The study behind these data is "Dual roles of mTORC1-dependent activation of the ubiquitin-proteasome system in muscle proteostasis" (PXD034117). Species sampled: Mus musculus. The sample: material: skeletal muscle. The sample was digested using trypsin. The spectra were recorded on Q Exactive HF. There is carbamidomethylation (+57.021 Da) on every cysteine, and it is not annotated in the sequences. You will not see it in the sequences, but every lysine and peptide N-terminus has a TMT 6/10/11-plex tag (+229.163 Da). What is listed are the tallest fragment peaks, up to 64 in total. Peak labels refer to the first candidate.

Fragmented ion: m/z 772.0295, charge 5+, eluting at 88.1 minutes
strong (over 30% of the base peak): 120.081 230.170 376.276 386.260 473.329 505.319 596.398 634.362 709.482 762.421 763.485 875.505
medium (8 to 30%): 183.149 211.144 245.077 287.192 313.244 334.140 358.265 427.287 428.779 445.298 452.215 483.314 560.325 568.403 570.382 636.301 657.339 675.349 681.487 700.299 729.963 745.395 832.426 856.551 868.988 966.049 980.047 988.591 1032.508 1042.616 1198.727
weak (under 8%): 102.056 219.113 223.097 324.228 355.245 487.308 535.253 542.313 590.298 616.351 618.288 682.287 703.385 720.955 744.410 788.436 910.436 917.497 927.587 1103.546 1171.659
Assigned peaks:
376.28 y1 +K
505.32 y2 +E
634.36 y3 +E
762.42 y4 +Q
875.51 y5 +L
988.59 y6 +I
1198.73 y8 +PL
287.19 b1 +G
386.26 b2 +V
483.31 b3 +P
596.40 b4 +I
709.48 b5 +I
856.55 b6 +F
927.59 b7 +A
1042.62 b8 +D
1171.66 b9 +E
980.05 b14++
487.31 y2-H2O
616.35 y3-H2O
744.41 y4-H2O
745.40 y4-NH3
358.27 a2
568.40 a4
681.49 a5
183.15 int PI-CO
211.14 int PI
219.11 int FA
245.08 int DE
324.23 int PII
334.14 int FAD
427.29 int SK-H2O
445.30 int SK
542.31 int DSK-H2O
560.33 int DSK
675.35 int DDSK
102.06 E immonium
120.08 F immonium
230.17 cleaved tag
First choice: GVPIIFADELDDSKPPPSSSM[Oxidation]PLILQEEK
Confidence: 0.99
Modifications: oxidation on M21
Elemental formula: C165[13C]12H286N35[15N]3O54S
Precursor error: +7.1 ppm
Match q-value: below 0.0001
Protein's organism: Mus musculus
Order not fixed by the main ion series: L10-K14, P15-M21, P22-L23